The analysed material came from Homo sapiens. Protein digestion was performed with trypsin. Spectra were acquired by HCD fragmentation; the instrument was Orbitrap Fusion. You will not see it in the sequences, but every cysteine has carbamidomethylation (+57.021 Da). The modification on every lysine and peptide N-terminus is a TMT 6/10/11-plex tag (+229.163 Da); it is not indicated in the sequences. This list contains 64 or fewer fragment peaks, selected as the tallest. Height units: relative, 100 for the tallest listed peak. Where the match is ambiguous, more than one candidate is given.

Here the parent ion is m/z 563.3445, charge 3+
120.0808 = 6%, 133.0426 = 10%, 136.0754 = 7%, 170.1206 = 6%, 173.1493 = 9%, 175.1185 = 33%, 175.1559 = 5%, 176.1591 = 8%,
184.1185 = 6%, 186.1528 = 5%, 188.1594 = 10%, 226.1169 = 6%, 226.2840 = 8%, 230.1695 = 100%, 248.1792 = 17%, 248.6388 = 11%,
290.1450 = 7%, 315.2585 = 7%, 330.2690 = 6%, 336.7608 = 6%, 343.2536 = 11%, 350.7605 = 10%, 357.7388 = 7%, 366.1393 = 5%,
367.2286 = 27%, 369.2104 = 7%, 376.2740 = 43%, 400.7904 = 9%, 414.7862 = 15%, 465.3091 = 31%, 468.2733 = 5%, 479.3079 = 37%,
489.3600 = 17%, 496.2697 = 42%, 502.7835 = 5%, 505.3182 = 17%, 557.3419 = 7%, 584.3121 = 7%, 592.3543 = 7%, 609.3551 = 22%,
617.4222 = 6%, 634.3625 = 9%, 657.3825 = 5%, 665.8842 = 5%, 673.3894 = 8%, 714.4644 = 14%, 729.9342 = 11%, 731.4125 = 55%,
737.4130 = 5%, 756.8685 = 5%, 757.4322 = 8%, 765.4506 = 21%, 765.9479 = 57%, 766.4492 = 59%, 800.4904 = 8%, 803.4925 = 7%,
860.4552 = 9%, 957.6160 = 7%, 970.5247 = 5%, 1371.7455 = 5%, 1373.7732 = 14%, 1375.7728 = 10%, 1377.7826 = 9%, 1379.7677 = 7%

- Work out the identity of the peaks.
  230.1695 [intact tag], 731.4125 [y4+], 376.2740 [y1+], 479.3079 [b4++], 505.3182 [y2+], 414.7862 [b3++], 343.2536 [b1+], 350.7605 [b2++], 634.3625 [y3+], 860.4552 [y5+], 673.3894 [y7++], 315.2585 [a1+], 592.3543 [b6++], 557.3419 [precursor-H2O+++], 957.6160 [b4+]

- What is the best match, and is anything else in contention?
  LKQEPEEK
Posterior probability: 99%

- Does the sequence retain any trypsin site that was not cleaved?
  1; cleavage was missed after K2.

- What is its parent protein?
  Membrane-associated guanylate kinase, WW and PDZ domain-containing protein 3 (MAGI3, Q5TCQ9), residues 1411 to 1418.